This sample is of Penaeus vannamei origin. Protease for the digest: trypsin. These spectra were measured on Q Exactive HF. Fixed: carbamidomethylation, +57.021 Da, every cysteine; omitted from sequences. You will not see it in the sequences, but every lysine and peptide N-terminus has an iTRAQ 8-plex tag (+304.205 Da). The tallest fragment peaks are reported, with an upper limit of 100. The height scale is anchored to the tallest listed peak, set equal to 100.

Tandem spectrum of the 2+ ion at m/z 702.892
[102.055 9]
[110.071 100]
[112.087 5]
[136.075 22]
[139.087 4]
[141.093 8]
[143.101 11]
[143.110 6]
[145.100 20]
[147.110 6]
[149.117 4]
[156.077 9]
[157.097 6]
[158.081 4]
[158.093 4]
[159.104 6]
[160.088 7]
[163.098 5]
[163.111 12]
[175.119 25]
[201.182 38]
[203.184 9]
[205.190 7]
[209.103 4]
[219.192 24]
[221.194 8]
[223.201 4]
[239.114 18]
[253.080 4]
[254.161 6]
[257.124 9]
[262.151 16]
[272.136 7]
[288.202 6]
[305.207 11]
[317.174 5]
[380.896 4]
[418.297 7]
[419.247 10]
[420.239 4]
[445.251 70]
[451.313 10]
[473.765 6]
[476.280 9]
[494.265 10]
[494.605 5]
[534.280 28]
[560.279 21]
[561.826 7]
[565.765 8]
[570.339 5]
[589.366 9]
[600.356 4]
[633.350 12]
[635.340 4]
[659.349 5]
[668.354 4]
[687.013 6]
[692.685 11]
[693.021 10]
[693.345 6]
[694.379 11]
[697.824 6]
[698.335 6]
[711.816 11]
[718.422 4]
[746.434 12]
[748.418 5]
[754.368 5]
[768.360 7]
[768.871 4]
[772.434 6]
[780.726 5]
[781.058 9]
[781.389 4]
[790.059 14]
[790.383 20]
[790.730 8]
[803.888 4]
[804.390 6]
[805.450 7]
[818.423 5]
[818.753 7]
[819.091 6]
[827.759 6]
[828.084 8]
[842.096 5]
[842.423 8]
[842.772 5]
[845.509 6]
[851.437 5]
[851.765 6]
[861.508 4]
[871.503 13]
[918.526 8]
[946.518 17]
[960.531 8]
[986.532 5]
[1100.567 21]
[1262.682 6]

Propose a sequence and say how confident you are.
NDVLVN(+0.98)GVNR - 0.99

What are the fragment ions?
- 112.087: imm(R-NH3)
- 158.093: y1-NH3
- 175.119: y1
- 272.136: y2-NH3
- 445.251: y4
- 534.280: b2
- 560.279: y5
- 633.350: b3
- 659.349: y6
- 694.379: prec-NH3++
- 746.434: b4
- 772.434: y7
- 845.509: b5
- 871.503: y8
- 960.531: b6
- 986.532: y9

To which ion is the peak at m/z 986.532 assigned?
Assignment for m/z 986.532: y9, i.e. the last 9 residues (DVLVNGVNR), charge 1+.

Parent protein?
Plexin-A4 (C7M84_004198, A0A3R7QT60), residues 760 to 769; it is shared, with other genes numbering 1.

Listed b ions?
b2, b3, b4, b5 and b6.